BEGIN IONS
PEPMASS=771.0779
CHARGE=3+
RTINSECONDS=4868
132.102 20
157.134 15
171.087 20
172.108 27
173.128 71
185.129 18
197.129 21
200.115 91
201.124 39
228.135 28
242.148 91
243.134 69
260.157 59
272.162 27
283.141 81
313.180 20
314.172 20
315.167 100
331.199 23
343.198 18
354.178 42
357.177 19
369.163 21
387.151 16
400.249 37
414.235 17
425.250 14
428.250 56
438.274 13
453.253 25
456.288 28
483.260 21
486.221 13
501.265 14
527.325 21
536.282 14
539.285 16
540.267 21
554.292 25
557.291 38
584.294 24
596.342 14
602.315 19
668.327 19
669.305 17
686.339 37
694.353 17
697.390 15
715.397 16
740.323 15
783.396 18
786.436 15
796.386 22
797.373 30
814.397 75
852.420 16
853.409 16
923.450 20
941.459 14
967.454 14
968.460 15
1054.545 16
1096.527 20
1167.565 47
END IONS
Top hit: SLNIEEQPGQAVTSAASALLAQL [confident, 99%]
Chemical formula: C99H167N27O36 | Source protein: Glutathione-dependent peroxiredoxin (BAB1_0504, Q2YMI2) | Position in protein: 139-161 | Organism: Brucella abortus | Order not fixed by the main ion series: S1-L2, P8-G9, V12-L20
What each peak is: 315.167 b3; 242.148 y2-H2O; 283.141 int QPG; 814.397 b7; 173.128 a2; 243.134 y2-NH3; 260.157 y2; 428.250 b4; 1167.565 b11; 354.178 int PGQA; 201.124 b2; 557.291 b5; 686.339 b6; 797.373 b7-NH3; 228.135 int LN; 272.162 int AVT; 554.292 int PGQAVT; 331.199 y3; 796.386 b7-H2O; 540.267 b5-NH3; 1096.527 b10; 132.102 y1; 314.172 y3-NH3; 357.177 int NIE; 668.327 b6-H2O; 343.198 int ASAL; 185.129 int AL; 669.305 b6-NH3; 539.285 b5-H2O; 387.151 int EEQ; 157.134 int AL-CO; 968.460 b9; 486.221 int NIEE

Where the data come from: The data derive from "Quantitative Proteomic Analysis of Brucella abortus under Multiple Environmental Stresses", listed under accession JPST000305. The sample under study is from Brucella abortus. Experimental condition: strain: 104-M; material: cells. Digestion enzyme: trypsin. The instrument was Q Exactive.